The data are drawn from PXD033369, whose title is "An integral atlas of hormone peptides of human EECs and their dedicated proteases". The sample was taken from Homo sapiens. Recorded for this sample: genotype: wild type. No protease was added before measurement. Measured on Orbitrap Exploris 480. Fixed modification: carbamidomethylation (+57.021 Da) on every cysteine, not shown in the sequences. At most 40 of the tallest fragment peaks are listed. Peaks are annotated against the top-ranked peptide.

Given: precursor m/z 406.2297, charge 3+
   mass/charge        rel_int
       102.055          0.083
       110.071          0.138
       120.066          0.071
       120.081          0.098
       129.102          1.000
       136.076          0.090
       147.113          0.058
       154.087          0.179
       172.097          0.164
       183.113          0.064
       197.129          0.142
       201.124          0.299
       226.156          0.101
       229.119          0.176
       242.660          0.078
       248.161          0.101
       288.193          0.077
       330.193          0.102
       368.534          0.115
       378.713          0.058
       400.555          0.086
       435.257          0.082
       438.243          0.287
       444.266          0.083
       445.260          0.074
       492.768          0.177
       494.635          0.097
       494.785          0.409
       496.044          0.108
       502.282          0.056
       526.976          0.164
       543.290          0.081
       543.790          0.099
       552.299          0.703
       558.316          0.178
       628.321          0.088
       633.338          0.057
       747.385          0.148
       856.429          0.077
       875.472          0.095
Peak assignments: 120.066 y1 +T, 248.161 y2 +K, 633.338 y5 +CPK, 747.385 y6 +N, 875.472 y7 +K, 438.243 y7++, 494.785 y8++ +I, 330.193 y8+++, 552.299 y9++ +D, 368.534 y9+++, 229.119 b2 +ID, 102.055 y1-H2O, 543.290 y9-H2O++, 543.790 y9-NH3++, 201.124 a2, 400.555 precursor-NH3+++, 226.156 int(PK)
Putative peptide: IDIKNCPKKT (confident)
Formula: C52H93N15O16S
Calculated mass: 1215.6645 Da
Intensity explained: 48%
Bonds covered: 7 of 9
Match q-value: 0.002
Protein's organism: Homo sapiens
Measured neutral mass: 1215.667 Da
Order not shown by the fragments: C6-K8